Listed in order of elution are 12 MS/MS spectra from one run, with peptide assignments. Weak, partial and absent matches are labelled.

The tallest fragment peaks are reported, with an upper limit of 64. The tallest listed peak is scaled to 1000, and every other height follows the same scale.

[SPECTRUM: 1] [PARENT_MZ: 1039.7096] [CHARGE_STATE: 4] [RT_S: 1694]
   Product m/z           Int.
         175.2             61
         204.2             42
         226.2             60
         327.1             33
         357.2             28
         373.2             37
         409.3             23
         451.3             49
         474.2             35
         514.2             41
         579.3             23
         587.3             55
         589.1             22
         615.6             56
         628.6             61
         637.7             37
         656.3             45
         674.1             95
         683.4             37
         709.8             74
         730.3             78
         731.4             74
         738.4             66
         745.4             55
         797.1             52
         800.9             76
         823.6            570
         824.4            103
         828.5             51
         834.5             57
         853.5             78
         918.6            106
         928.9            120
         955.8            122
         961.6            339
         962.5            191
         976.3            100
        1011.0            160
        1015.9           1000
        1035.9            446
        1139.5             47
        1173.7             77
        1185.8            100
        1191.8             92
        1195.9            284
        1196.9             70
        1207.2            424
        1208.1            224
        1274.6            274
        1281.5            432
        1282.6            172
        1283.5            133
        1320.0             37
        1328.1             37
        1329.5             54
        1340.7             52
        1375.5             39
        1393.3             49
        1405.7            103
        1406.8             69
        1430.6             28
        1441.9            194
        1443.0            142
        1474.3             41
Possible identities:
#1 TDRVGVEASEETPQTSSSSARPGT(ph)PSDHQSQEASQFER (25%)
#2 TDRVGVEASEETPQTSSS(ph)SARPGTPSDHQSQEASQFER (15%)
#3 TDRVGVEASEETPQTSSSS(ph)ARPGTPSDHQSQEASQFER (15%)
#4 TDRVGVEASEETPQTSS(ph)SSARPGTPSDHQSQEASQFER (15%)
Same sequence; the site is what is uncertain.
Observed mass: 4154.809 Da
Labelled peaks, taking the likeliest candidate: 175.2 = y1+, 226.2 = y3++, 373.2 = b3+, 451.3 = y3+, 579.3 = y4+, 587.3 = b11++, 674.1 = y11++, 800.9 = b15++, 823.6 = y14++ or y22+++, 828.5 = b8+, 928.9 = y26-H3PO4+++ or y25+++, 961.6 = y26+++, 976.3 = y8-H2O+, 1173.7 = b11+, 1191.8 = y21++, 1207.2 = b24-H3PO4++, 1274.6 = b12+, 1281.5 = y36-H3PO4+++, 1405.7 = b27++, 1441.9 = y26++, 1474.3 = b28++

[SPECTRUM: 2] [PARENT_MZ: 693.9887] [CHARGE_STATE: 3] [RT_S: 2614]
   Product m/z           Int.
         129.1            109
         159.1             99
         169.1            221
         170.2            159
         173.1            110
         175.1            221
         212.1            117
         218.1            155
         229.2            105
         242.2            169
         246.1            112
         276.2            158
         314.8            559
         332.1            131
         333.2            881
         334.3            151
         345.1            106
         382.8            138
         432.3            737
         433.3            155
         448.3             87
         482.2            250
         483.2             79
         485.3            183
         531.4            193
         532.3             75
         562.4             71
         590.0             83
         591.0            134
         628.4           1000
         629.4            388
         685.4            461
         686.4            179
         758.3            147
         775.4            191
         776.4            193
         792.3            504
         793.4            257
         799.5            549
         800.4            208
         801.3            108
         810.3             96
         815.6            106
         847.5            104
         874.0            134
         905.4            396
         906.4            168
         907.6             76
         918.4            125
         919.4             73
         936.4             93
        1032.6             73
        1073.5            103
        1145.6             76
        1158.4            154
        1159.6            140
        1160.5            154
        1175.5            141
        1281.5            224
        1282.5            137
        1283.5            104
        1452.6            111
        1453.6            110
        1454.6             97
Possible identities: no peptide assigned
Observed mass: 2078.944 Da

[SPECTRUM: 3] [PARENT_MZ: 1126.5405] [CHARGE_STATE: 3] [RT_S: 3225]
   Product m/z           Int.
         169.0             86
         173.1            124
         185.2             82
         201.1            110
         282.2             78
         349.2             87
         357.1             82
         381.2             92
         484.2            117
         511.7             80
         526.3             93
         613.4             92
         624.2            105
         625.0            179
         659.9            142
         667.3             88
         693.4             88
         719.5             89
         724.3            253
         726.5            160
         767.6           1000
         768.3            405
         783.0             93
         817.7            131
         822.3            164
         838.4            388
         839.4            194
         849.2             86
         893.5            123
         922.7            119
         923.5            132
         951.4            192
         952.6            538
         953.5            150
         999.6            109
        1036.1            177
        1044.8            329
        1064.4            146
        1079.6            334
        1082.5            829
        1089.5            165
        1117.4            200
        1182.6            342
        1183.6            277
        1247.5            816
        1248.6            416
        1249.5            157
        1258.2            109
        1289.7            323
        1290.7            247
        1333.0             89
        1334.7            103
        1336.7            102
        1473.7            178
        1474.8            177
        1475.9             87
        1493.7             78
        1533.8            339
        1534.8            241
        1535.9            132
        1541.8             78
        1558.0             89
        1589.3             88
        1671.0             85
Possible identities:
#1 VTPTEEHVEGPLPSPVTNGTSPAQLNGGSACSSR isolated at M+1 (60%)
#2 VTPTEEHVEGPLPSPVTN[+0.9840]GTSPAQLNGGSACSSR (20%)
#3 VTPTEEHVEGPLPSPVTNGTSPAQLN[+0.9840]GGSACSSR (5%)
Either deamidation, or the instrument picked a heavier isotope.
Organism: Homo sapiens
Observed mass: 3376.600 Da (M+1 peak)
Labelled peaks, taking the likeliest candidate: 173.1 = a2+, 201.1 = b2+, 349.2 = y3+, 381.2 = b4-H2O+, 667.3 = y7+, 724.3 = y8+, 838.4 = y9+, 839.4 = y9+ iso1, 893.5 = b8+, 951.4 = y10+, 952.6 = y20++, 1044.8 = y22++, 1079.6 = y11+ or b10+, 1247.5 = y13+, 1248.6 = y13+ iso1, 1289.7 = b12+, 1290.7 = b12+ iso1, 1334.7 = y14+, 1473.7 = b14+, 1474.8 = b14+ iso1

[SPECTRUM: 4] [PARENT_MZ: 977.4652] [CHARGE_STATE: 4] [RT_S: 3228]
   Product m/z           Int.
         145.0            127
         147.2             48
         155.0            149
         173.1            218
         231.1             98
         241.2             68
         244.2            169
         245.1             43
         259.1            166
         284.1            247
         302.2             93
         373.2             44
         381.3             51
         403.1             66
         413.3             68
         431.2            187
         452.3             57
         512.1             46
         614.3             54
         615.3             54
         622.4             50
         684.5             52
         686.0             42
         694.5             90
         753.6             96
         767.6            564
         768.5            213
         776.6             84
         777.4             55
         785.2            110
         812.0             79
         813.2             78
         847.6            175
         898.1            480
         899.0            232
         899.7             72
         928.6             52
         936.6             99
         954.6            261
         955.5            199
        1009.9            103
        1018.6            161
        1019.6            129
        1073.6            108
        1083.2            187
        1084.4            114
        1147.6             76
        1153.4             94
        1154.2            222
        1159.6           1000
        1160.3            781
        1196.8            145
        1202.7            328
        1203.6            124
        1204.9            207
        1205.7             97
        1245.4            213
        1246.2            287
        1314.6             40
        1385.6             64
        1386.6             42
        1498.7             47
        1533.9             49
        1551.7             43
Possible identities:
#1 ATEEPEDVRSEAALDQEQITAAYSVEHNQLEAHPK isolated at M+1 (60%)
#2 ATEEPEDVRSEAALDQ(deam)EQITAAYSVEHNQLEAHPK (15%)
#3 ATEEPEDVRSEAALDQEQ(deam)ITAAYSVEHNQLEAHPK (10%)
Organism: Homo sapiens
Observed mass: 3905.832 Da (M+1 peak)
Labelled peaks, taking the likeliest candidate: 145.0 = a2+, 147.2 = y1+, 155.0 = b2-H2O+, 173.1 = b2+, 244.2 = y2+, 284.1 = b3-H2O+, 302.2 = b3+, 381.3 = y3+, 403.1 = a4+, 413.3 = b4-H2O+, 431.2 = b4+, 452.3 = y4+, 622.4 = b11++, 694.5 = y6+, 776.6 = y13++, 812.0 = y14++, 847.6 = y15++, 898.1 = y16++, 936.6 = y8+, 954.6 = y17++, 1018.6 = y18++, 1073.6 = y9+, 1083.2 = y19++, 1159.6 = y31+++, 1202.7 = y10+, 1203.6 = y10+ iso1, 1204.9 = y21++, 1245.4 = y33+++, 1314.6 = b12+, 1385.6 = b13+, 1386.6 = b13+ iso1, 1498.7 = b14+, 1551.7 = y13+

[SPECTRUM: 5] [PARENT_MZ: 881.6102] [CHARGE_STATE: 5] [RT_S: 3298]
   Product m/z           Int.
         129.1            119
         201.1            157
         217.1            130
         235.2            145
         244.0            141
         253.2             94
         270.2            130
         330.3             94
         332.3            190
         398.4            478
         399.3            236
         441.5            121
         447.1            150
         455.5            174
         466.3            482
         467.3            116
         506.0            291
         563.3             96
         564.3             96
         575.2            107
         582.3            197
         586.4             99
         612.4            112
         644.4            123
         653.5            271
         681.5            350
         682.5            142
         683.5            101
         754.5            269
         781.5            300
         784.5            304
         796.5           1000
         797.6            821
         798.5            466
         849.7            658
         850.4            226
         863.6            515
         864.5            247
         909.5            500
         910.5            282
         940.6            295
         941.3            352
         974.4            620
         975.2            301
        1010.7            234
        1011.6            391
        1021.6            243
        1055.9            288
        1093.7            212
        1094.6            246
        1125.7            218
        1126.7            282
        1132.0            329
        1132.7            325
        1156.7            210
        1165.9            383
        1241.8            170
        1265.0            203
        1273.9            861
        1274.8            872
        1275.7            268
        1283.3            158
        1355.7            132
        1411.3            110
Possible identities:
#1 IRQPSVDLTDDDQTSSVPHSAISDIMSSDQETYSCKPHGR isolated at M+1 (90%)
Organism: Homo sapiens
Observed mass: 4403.015 Da (M+1 peak)
Labelled peaks: 253.2 = b2-NH3+, 270.2 = b2+, 398.4 = b3+, 455.5 = b8++, 466.3 = y4+, 467.3 = y4+ iso1, 506.0 = b9++, 563.3 = b10++, 582.3 = b5+, 653.5 = y11++ or a6+, 681.5 = b6+, 682.5 = b6+ iso1, 754.5 = y13++, 784.5 = y7+, 796.5 = b7+, 849.7 = y23+++, 863.6 = y15++, 909.5 = b8+, 910.5 = b8+ iso1, 940.6 = y26+++, 974.4 = y27+++, 1010.7 = b9+, 1093.7 = y30+++, 1125.7 = b21++ or b10+, 1132.0 = y31+++, 1156.7 = y21++, 1165.9 = y32+++, 1241.8 = y34+++, 1273.9 = y23++, 1283.3 = b24++, 1355.7 = b12+

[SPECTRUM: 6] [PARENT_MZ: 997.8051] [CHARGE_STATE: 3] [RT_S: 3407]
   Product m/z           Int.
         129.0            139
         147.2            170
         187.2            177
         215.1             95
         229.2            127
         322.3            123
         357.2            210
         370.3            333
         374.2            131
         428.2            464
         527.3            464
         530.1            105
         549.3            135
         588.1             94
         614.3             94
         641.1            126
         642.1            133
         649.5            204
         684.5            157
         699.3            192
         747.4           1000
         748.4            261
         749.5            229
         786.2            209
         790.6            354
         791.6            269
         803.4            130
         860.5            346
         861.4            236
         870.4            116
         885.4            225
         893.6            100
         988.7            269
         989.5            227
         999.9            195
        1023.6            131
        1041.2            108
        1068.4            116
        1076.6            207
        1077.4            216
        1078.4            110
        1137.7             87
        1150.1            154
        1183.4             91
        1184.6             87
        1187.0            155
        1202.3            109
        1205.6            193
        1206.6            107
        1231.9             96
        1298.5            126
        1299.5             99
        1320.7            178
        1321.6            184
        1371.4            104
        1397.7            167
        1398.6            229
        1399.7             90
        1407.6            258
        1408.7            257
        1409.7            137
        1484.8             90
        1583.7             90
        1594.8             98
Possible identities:
#1 VNRPGWNEDDDVSVSDESELPTSTTLK isolated at M+1 (99%)
Mods: none
Chemical formula: C125H196N34O51
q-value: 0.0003
Organism: Homo sapiens
Observed mass: 2990.393 Da (M+1 peak)
Residues whose order the peaks leave open: V1-R3, P4-D9, S13-V14, P21-T22, S23-L26
Labelled peaks: 129.0 = y1-H2O+, 147.2 = y1+, 370.3 = b3+, 374.2 = y7++, 549.3 = y5+, 699.3 = b12++, 747.4 = y7+, 748.4 = y7+ iso1, 860.5 = y8+, 861.4 = y8+ iso1, 893.6 = b16++, 989.5 = y9+, 1068.4 = b9+, 1076.6 = y10+, 1183.4 = b10+, 1205.6 = y11+, 1206.6 = y11+ iso1, 1298.5 = b11+, 1299.5 = b11+ iso1, 1320.7 = y12+, 1321.6 = y12+ iso1, 1397.7 = b12+, 1407.6 = y13+, 1408.7 = y13+ iso1, 1583.7 = b14+

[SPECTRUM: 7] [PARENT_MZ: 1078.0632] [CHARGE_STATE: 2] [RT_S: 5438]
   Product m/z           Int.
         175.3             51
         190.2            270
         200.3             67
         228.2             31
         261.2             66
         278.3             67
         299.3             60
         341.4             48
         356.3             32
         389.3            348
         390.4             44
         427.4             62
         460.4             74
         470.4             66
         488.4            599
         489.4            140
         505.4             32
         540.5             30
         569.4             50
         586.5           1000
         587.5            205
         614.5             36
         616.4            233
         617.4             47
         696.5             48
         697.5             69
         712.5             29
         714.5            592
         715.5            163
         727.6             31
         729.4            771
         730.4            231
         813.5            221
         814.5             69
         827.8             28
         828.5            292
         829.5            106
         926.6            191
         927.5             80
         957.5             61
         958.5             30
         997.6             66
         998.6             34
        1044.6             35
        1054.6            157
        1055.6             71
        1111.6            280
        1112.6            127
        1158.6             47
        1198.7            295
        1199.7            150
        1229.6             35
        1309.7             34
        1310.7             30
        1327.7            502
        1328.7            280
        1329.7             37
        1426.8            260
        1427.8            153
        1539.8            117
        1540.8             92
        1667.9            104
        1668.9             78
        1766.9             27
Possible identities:
#1 GTNSSAVPLSQGQVVVSPPSSR isolated at M+1 (85%)
Mods: none
Chemical formula: C90H152N28O33
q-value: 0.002
Organism: Homo sapiens
Observed mass: 2154.112 Da (M+1 peak)
Residues whose order the peaks leave open: G1-V7, S10-Q11, V16-S21
Labelled peaks: 175.3 = y1+, 617.4 = b7+, 696.5 = b8-H2O+, 697.5 = b8-NH3+, 714.5 = b8+, 715.5 = b8+ iso1, 729.4 = y7+, 730.4 = y7+ iso1, 828.5 = y8+, 829.5 = y8+ iso1, 927.5 = y9+, 1055.6 = y10+, 1112.6 = y11+, 1327.7 = y13+, 1328.7 = y13+ iso1

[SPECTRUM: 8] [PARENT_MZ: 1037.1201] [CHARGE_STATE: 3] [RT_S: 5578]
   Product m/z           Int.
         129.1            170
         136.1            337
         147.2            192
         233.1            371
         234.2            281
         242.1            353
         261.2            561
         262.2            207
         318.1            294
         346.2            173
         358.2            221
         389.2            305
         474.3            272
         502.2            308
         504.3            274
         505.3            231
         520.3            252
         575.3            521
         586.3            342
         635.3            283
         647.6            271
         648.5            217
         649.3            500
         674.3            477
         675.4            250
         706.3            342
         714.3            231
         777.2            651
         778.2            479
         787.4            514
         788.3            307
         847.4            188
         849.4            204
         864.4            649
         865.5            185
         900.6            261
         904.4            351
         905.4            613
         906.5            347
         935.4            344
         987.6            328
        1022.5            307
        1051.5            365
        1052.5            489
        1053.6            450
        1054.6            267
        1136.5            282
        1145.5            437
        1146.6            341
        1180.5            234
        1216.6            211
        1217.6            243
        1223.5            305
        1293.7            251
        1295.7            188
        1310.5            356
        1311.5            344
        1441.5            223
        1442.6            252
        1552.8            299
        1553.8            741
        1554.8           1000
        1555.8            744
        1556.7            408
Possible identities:
#1 GSDELFSTCVTNGPFIMSSNSASAAN[+0.9840]GNDSK (85%)
Organism: Homo sapiens
Observed mass: 3108.338 Da
Labelled peaks: 129.1 = y1-H2O+, 147.2 = y1+, 234.2 = y2+, 318.1 = y6++, 389.2 = b4+ or y8++, 474.3 = a5+, 502.2 = b5+, 520.3 = y5+, 635.3 = y6+, 649.3 = b6+, 706.3 = y7+, 777.2 = y8+, 847.4 = y9-NH3+, 864.4 = y9+, 865.5 = y9+ iso1, 900.6 = b17++, 935.4 = y10+, 987.6 = b19++, 1022.5 = y11+, 1136.5 = y12+, 1223.5 = y13+, 1295.7 = b26++ or y26-H2O++, 1310.5 = y14+, 1441.5 = y15+, 1442.6 = y15+ iso1, 1554.8 = y16+, 1555.8 = y16+ iso1

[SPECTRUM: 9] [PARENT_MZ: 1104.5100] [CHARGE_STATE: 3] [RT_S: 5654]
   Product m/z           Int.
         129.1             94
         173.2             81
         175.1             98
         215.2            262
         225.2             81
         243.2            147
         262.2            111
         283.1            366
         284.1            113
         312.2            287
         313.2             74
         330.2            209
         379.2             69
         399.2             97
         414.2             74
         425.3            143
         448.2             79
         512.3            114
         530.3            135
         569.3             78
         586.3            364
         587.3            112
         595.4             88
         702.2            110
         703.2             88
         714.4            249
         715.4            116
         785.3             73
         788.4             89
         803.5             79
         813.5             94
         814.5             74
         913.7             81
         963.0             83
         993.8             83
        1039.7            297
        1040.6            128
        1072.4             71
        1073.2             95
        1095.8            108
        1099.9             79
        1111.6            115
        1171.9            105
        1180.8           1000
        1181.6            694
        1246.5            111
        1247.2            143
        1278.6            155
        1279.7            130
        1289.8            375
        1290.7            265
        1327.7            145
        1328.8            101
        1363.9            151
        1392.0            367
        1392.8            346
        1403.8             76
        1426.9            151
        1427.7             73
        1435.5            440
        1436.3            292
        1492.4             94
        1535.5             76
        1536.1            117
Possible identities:
#1 ELSLSGFS[-18.0106]M[+15.9949]PGKPGVVCVEGPQSACEEFWSR (40%)
Observed mass: 3310.508 Da
Labelled peaks: 175.1 = y1+, 215.2 = a2+, 243.2 = b2+, 262.2 = y2+, 312.2 = b3-H2O+, 330.2 = b3+, 425.3 = b4-H2O+, 448.2 = y3+, 512.3 = b5-H2O+, 530.3 = b5+, 569.3 = b6-H2O+, 595.4 = y4+, 785.3 = b8-H2O+, 788.4 = y22+++, 803.5 = b8+, 1099.9 = b22++, 1289.8 = y24++, 1392.0 = y26++, 1435.5 = y27++, 1535.5 = y29++

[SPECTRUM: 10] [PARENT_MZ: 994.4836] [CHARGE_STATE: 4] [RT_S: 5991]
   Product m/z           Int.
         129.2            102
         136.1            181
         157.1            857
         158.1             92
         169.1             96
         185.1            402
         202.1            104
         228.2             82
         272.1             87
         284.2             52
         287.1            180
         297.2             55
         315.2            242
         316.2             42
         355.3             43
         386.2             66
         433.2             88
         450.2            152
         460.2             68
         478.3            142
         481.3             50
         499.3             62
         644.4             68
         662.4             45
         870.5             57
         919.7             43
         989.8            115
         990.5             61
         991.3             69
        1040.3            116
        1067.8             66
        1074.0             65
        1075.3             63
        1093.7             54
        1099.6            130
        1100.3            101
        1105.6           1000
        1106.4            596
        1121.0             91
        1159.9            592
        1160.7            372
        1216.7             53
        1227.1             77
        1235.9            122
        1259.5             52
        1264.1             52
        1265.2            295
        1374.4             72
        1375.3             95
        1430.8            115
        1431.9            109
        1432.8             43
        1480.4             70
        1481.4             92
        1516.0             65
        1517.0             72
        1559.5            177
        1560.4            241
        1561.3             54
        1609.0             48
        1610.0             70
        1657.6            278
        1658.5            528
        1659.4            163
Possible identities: unidentified
Observed mass: 3973.905 Da

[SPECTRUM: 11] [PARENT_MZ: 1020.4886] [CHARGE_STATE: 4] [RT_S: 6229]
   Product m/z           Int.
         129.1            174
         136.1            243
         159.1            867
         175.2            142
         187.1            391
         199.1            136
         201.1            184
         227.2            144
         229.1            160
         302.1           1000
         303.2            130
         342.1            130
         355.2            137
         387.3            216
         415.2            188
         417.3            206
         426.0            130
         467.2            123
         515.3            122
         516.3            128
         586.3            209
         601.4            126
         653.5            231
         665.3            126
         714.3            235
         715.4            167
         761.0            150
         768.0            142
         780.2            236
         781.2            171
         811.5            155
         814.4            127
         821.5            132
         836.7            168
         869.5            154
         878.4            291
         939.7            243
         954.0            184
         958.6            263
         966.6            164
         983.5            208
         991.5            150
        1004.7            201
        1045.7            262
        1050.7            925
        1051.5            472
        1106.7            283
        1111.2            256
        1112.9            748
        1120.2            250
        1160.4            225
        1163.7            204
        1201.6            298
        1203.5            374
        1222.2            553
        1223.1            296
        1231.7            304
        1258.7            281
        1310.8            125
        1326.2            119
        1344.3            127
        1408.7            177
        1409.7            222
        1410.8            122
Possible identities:
#1 SVDLGEDNVTEQTNHIIIPSYASWFDYNCIHVIER isolated at M+1 (85%)
Organism: Homo sapiens
Observed mass: 4077.925 Da (M+1 peak)
Labelled peaks: 136.1 = immonium Y, 159.1 = immonium W, 175.2 = y1+, 187.1 = b2+, 302.1 = b3+, 387.3 = a4+, 415.2 = b4+, 417.3 = y3+, 516.3 = y4+, 601.4 = b6+, 653.5 = y5+, 869.5 = y7+, 958.6 = y15++, 966.6 = y8-NH3+, 983.5 = y8+, 1050.7 = y17++, 1163.7 = y19++ or b21++, 1222.2 = y31+++, 1408.7 = y11+

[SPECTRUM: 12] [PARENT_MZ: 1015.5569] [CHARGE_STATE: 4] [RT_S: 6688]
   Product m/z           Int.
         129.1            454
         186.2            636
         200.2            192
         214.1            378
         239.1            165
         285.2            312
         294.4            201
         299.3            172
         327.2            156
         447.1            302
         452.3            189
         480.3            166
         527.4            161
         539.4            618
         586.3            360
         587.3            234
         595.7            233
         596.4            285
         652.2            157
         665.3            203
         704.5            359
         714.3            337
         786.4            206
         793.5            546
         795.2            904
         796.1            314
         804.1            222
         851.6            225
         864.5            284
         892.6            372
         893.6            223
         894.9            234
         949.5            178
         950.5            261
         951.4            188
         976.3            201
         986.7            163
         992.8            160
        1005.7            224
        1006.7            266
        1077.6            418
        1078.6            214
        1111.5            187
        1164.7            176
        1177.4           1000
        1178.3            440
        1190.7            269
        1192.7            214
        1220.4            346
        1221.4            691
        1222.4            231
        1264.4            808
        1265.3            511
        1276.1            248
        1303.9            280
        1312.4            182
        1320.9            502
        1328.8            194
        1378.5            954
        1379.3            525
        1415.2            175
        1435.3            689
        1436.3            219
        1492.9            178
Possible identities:
#1 NVAKPSPVVGQLIDLSSPLIQLSPEADKENVDSPLLKF isolated at M+1 (85%)
Mods: none
Chemical formula: C183H301N45O58
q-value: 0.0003
Organism: Homo sapiens
Observed mass: 4058.198 Da (M+1 peak)
Residues whose order the peaks leave open: N1-V2, K4-S6, P7-V8, G10-Q11, P18-L22, P24-D32, S33-L36, K37-F38
Labelled peaks: 186.2 = a2+, 214.1 = b2+, 285.2 = b3+, 294.4 = y2+, 299.3 = b6++, 447.1 = b9++, 539.4 = b11++, 704.5 = y6+, 793.5 = b8+, 851.6 = y15++, 892.6 = b9+, 893.6 = b9+ iso1, 894.9 = y16++, 949.5 = b10+ or b19-H2O++, 1077.6 = b11+, 1078.6 = b11+ iso1, 1177.4 = y21++, 1190.7 = b12+, 1264.4 = y23++, 1303.9 = b13+, 1320.9 = y24++, 1378.5 = y25++, 1435.3 = y26++

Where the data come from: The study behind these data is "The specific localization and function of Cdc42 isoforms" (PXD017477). The sample originates from Homo sapiens. Sample conditions: strain: HEK; material: cell lysate; extract: GFP-Trap immunoprecipitation, on-bead trypsin/LysC digest; time: 2 days after transfection. Digestion enzyme: trypsin. The measurements used Orbitrap Fusion as the mass spectrometer and HCD for fragmentation. Fragment m/z values are accurate only to about 0.5.